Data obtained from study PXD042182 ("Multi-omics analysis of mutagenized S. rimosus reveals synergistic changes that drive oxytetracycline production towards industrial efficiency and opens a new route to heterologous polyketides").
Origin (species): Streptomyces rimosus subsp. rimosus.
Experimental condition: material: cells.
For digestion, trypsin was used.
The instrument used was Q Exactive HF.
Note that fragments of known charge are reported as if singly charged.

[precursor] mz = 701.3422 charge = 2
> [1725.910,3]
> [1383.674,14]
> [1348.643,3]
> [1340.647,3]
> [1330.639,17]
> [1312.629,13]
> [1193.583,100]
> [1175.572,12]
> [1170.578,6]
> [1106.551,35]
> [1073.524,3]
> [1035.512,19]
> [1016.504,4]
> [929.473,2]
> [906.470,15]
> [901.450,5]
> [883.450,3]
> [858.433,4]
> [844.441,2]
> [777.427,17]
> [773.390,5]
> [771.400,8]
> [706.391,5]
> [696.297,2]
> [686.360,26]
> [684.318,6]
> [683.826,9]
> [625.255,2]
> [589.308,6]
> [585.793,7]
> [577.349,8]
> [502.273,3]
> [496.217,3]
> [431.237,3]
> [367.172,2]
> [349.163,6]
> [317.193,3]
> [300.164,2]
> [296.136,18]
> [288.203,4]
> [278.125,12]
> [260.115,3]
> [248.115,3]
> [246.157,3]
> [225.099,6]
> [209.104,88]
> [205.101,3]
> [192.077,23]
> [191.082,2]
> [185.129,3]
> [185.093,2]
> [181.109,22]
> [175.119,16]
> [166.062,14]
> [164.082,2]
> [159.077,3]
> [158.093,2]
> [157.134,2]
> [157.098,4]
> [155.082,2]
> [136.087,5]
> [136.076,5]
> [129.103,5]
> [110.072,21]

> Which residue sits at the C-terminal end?
R, that is, arginine.

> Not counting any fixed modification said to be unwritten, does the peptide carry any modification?
The answer is no.

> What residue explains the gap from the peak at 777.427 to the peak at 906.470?
With a residue mass of 129.043, glutamate (E) matches the gap of 129.043.

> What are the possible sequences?
  AHSAEEAEFLAAR | 99%

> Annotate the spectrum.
{"y11": 1193.583, "b2": 209.104, "y10": 1106.551, "a2": 181.109, "immonium H": 110.072, "y9": 1035.512, "b3": 296.136, "y12": 1330.639, "y7": 777.427, "y1": 175.119, "y8": 906.470, "y12-H2O": 1312.629, "y11-H2O": 1175.572, "b3-H2O": 278.125, "y5": 577.349, "int HS": 225.099, "b4-H2O": 349.163, "y6": 706.391, "int SA": 159.077, "int LA": 185.129, "y2": 246.157, "y3": 317.193, "b5": 496.217, "y3-NH3": 300.164, "y1-NH3": 158.093, "b7": 696.297, "int LA-CO": 157.134, "b4": 367.172, "b6": 625.255}

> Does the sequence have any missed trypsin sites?
Zero.

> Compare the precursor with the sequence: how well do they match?
Calc. m/z 701.3415, error +1.0 ppm.